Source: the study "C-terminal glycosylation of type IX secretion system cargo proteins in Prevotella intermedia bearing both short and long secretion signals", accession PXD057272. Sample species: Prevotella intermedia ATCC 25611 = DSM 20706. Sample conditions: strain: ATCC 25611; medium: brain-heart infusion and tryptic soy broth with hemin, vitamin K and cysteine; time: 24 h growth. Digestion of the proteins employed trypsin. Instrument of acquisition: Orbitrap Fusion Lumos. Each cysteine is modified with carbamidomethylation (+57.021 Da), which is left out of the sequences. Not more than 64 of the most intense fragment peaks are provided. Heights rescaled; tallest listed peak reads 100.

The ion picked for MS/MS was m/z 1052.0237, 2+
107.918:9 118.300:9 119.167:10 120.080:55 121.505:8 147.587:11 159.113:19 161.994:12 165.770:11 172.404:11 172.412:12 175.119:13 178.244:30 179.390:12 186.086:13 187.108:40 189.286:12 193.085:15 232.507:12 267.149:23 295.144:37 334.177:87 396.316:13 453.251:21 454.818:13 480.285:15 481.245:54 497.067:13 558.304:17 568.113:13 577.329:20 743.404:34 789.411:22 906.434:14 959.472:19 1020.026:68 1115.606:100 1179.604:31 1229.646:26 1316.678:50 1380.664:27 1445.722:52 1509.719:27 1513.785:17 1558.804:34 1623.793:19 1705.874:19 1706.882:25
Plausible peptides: {"SVFFIESNPTKEM(ox)LSTTR": "90%"}
PTMs: oxidation on M13
Molecular formula: C92H147N23O31S
Error: -1.2 ppm
Share of listed intensity explained: 64%
Bond coverage: 7 of 17
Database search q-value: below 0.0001
Order not fixed by the main ion series: S1-V2, E6-N8, P9-M13, L14-T17
Fragment ions: 120.08 is F immonium; 159.11 is a_2; 175.12 is y_1; 187.11 is b_2; 334.18 is b_3; 453.25 is a_4; 481.25 is b_4; 577.33 is y_5; 789.41 is y_7-CH4SO; 906.43 is b_8-H2O; 1020.03 is precursor-CH4SO++; 1115.61 is y_10-CH4SO; 1179.60 is y_10; 1229.65 is y_11-CH4SO; 1316.68 is y_12-CH4SO; 1445.72 is y_13-CH4SO; 1509.72 is y_13; 1558.80 is y_14-CH4SO; 1705.87 is y_15-CH4SO; 1706.88 is y_15-CH4SO 13C